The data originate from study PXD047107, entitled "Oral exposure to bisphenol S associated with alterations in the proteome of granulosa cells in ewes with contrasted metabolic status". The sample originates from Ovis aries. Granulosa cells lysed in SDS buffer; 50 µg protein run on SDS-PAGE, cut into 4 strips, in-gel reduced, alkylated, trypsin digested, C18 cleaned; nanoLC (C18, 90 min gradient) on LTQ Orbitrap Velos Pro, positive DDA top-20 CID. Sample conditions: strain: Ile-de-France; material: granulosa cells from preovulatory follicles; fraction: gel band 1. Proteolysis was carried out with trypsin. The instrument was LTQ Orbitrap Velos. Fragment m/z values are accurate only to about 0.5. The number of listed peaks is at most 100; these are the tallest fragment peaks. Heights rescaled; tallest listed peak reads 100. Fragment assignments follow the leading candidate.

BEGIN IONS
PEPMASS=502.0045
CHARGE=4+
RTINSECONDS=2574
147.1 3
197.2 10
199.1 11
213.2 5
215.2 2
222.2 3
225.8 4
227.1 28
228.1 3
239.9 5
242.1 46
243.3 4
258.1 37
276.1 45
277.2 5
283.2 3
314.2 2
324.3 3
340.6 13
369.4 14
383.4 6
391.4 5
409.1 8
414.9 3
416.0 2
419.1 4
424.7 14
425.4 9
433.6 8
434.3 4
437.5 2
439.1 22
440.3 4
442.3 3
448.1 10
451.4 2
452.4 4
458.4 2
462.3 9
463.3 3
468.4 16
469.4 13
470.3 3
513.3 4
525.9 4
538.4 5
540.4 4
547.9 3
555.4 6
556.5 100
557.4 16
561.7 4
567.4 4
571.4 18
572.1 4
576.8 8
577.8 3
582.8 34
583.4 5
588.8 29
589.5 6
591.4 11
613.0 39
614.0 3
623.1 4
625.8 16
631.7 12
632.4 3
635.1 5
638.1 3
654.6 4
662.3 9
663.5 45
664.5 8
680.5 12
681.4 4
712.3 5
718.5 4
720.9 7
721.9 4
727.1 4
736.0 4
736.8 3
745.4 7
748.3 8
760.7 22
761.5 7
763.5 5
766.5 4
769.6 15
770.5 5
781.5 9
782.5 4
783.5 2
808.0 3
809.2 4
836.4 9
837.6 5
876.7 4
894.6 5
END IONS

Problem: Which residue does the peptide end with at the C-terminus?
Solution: Lysine, K.

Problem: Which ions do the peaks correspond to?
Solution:
- 147.1: y1 +K
- 276.1: y2 +E
- 462.3: y4 +AD
- 369.4: y6(2+) +FK
- 556.5: y9(2+) +C(pam)AE
- 613.0: y10(2+) +L
- 663.5: y11(2+) +T
- 769.6: y13(2+) +PD
- 588.8: y15(3+) +PE
- 631.7: y16(3+) +K
- 242.1: b2 +LK
- 468.4: b4 +PE
- 680.5: b6 +PD
- 340.6: b6(2+)
- 781.5: b7 +T
- 894.6: b8 +L
- 448.1: b8(2+)
- 258.1: y2-18
- 662.3: b6-18
- 463.3: y4+i
- 681.4: b6+i
- 782.5: b7+i

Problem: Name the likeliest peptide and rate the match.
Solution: LKPEPDTLC(pam)AEFKADEK
Assignment confidence: probable, 90%

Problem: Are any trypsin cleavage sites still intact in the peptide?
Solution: After K13; 1 in total.

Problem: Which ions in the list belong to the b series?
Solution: b2, b4, b6, b7 and b8.